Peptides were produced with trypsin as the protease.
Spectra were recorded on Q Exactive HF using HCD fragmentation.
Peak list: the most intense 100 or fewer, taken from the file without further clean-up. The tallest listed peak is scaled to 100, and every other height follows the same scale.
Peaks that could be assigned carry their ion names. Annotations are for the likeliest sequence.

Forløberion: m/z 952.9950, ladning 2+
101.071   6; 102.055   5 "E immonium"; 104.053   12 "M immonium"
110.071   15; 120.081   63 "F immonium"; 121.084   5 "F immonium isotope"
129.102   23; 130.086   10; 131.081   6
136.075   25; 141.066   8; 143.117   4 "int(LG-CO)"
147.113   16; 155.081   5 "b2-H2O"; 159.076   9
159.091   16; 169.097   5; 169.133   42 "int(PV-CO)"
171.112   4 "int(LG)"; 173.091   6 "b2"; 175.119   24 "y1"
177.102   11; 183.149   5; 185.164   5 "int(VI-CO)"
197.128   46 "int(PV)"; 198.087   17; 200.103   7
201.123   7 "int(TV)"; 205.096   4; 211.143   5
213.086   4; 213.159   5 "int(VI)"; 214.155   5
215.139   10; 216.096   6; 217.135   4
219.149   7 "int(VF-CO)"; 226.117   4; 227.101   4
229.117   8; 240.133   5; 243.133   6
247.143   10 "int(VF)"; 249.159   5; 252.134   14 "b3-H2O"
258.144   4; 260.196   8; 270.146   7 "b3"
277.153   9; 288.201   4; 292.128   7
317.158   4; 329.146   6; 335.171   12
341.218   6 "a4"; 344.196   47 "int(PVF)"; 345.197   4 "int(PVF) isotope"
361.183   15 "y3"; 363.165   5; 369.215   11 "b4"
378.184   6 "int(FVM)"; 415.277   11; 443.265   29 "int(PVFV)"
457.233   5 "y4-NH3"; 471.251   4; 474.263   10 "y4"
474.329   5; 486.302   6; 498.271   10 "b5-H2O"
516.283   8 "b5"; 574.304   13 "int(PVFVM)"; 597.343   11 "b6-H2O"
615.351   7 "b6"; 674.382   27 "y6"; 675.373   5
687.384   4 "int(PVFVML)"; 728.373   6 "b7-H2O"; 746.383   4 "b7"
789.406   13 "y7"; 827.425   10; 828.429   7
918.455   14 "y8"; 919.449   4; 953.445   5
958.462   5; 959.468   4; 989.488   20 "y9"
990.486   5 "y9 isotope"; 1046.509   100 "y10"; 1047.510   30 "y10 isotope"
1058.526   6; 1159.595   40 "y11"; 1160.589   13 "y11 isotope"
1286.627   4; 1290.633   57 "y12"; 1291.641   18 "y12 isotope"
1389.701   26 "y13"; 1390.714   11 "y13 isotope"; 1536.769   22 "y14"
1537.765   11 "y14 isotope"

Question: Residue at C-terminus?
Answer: Arginine (R).

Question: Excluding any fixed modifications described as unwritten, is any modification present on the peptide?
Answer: No, none.

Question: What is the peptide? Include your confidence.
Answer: ATPVFVMLGAEDTVIGER (99%)

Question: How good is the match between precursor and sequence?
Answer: Theoretical m/z = 952.9930, thus error = +2.1 ppm.

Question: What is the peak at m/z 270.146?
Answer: m/z 270.146 = b3; the first 3 residues (ATP), charge 1+.

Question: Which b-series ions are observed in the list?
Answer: b2, b3, b4, b5, b6 and b7.

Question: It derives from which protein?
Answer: 1-alkyl-2-acetylglycerophosphocholine esterase (PCOR1329_LOCUS35461, A0ABN9T4F3, Prorocentrum cordatum), residues 229 to 246.